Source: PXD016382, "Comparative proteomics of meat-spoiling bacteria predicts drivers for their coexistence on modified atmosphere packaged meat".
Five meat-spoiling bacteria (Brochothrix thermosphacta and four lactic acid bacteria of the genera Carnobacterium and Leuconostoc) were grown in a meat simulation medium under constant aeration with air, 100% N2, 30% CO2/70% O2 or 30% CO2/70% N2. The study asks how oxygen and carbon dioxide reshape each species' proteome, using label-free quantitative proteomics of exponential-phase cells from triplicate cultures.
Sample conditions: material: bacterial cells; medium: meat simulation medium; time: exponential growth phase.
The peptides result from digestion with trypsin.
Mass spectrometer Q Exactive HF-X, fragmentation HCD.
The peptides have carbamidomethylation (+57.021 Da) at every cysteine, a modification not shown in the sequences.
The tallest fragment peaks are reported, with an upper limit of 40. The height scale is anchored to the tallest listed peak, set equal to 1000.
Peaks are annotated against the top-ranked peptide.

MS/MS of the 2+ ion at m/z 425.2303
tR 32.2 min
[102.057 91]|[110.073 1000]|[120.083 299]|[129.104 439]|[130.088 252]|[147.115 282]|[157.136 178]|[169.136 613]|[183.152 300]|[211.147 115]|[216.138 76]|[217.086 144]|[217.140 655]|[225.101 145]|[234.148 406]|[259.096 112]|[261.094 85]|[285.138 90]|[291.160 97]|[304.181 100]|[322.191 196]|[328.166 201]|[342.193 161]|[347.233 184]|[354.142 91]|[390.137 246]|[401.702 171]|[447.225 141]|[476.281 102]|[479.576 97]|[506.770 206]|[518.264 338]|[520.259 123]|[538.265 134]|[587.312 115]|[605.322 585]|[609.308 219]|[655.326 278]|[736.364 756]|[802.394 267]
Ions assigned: y1 147.115, y2 234.148, y3 347.233, y4 476.281, y5 605.322, y6 736.364, y1-H2O 129.104, y1-NH3 130.088, y2-H2O 216.138, y5-H2O 587.312, a2 217.140, MEE internal 390.137, imm. E 102.057
Leading candidate: IMEEISK
Reliability: 99%
Could also be: none found
Chemical formula: C36H64N8O13S
Calculated mass: 848.4314 Da
Mass error: +17.3 ppm
Stretches of unproven order: none